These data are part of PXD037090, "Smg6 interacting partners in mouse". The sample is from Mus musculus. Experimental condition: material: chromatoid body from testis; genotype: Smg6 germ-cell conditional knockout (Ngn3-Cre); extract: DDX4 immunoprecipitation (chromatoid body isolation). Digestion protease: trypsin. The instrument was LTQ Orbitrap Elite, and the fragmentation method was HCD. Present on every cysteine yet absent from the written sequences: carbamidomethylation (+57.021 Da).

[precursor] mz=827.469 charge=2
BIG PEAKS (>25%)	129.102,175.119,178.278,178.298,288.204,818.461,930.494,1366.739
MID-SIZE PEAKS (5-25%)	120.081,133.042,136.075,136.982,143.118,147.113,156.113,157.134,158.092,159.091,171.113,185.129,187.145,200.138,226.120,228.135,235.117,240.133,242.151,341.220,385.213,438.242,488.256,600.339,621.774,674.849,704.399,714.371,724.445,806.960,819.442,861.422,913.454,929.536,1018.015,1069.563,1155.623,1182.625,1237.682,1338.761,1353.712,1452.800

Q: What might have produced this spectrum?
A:
- LAVGNIRPESLSEIR 0.99

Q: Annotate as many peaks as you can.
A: y2 = 288.204, y8 = 930.494, y1 = 175.119, b13 = 1366.739, p-18^2 = 818.461, b2 = 185.129, y9-17 = 1069.563, b7 = 724.445, y6 = 704.399, y12-17 = 1353.712, y13-17 = 1452.800, b5-17 = 438.242, a2 = 157.134, b4 = 341.220, y8-17 = 913.454, y10-17 = 1182.625, b12 = 1237.682, int. AV = 171.113, y10^2 = 600.339, y1-17 = 158.092, int. NI-28 = 200.138, int. NI = 228.135, int. AV-28 = 143.118

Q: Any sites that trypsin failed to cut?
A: Missed cleavages: none.

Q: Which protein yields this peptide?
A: Cytoplasmic dynein 2 heavy chain 1 (Dync2h1, Q45VK7), residues 2989 to 3003.

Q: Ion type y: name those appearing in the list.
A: y1, y2, y6, y8 and y10.

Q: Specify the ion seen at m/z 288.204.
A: Ion: y2. m/z: 288.204. Corresponds to the last 2 residues (IR), charge 1+.